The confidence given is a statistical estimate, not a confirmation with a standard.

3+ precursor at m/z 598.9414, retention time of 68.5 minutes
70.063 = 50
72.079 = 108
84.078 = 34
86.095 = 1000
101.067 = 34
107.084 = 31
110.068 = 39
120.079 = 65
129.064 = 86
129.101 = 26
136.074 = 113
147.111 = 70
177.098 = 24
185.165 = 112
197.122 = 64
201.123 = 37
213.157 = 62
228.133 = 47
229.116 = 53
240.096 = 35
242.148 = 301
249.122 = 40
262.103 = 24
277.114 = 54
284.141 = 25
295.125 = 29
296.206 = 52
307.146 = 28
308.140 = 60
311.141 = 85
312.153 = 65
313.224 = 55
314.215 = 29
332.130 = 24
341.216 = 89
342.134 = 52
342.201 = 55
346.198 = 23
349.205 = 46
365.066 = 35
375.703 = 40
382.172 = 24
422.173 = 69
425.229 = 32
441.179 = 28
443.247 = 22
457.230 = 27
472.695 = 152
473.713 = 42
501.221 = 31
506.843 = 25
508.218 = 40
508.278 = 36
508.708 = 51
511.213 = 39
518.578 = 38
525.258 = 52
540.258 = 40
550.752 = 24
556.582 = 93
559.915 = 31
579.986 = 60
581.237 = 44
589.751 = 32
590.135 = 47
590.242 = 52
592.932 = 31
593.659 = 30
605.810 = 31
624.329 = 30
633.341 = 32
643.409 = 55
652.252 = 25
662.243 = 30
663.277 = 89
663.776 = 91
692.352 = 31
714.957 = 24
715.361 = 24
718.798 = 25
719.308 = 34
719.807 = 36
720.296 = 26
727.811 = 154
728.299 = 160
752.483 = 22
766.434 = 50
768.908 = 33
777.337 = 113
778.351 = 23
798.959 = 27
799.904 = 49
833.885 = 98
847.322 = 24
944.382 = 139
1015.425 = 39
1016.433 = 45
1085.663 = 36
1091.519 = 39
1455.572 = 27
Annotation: y1 = 147.111, y2 = 307.146, y4 = 501.221, y6 = 847.322, y7 = 944.382, y7 2+ = 472.695, y8 = 1015.425, y8 2+ = 508.218, y9 2+ = 589.751, y10 2+ = 663.277, y11 2+ = 727.811, y12 2+ = 777.337, y13 2+ = 833.885, b2 = 129.064, b3 = 242.148, b4 = 341.216, y1-H2O = 129.101, y9-NH3 2+ = 581.237, y11-H2O 2+ = 718.798, a4 = 313.224, p-H2O 3+ = 592.932, internal LV-CO = 185.165, internal VE-CO = 201.123, internal LV = 213.157, internal VE = 229.116, internal LVE = 342.201, internal FYA = 382.172, internal EFYA = 511.213, imm P = 70.063, imm V = 72.079, imm L/I = 86.095, imm H = 110.068, imm F = 120.079, imm Y = 136.074, y10 2+ iso1 = 663.776, y8 iso1 = 1016.433
Best hit: GALVEFYAPWC[+57.0215]GHC[+57.0215]K (prob. 0.99)
Mods: carbamidomethylation on C11 and carbamidomethylation on C14; Matched intensity: 58%; Bond coverage: 11 of 14; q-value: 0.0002; Measured neutral mass: 1793.802 Da; Residues the ladder does not order: G1-A2, W10-C11, G12-H13

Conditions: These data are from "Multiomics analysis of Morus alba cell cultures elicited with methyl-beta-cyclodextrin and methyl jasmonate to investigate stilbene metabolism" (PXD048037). This one is from Morus alba. Sample details: material: suspension culture cells; extract: total protein, phenol extraction, tryptic digest. Proteins were subjected to digestion with trypsin. Instrument = 6550 iFunnel Q-TOF LC/MS; fragmentation = CID.